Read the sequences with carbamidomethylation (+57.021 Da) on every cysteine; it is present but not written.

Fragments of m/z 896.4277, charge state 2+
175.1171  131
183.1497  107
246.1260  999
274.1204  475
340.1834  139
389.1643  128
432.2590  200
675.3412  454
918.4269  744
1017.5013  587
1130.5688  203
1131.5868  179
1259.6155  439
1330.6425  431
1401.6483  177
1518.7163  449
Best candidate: CLSTAELVNEGGEGTVR
P(correct): 0.99
Mods: only the fixed ones
Precursor error: -3.4 ppm
Matched intensity: 90%
Measured neutral mass: 1790.841 Da
Order taken from the database: C1-L2, S3-T4, N9-E10, G11-E13, G14-V16
Fragment ions:
* 175.1171 = y1+
* 246.1260 = a2+
* 274.1204 = b2+
* 389.1643 = STAE internal
* 432.2590 = y4+
* 675.3412 = y7+
* 918.4269 = y9+
* 1017.5013 = y10+
* 1130.5688 = y11+
* 1259.6155 = y12+
* 1330.6425 = y13+
* 1518.7163 = y15+

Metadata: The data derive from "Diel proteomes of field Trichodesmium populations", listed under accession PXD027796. Conditions of this sample: organism: Trichodesmium; material: colonies of mixed morphology; setting: open ocean surface, subtropical Atlantic; extract: SDS protein extract, tryptic digest. Peptides were generated by digestion with trypsin. The measurements were made on Q Exactive HF.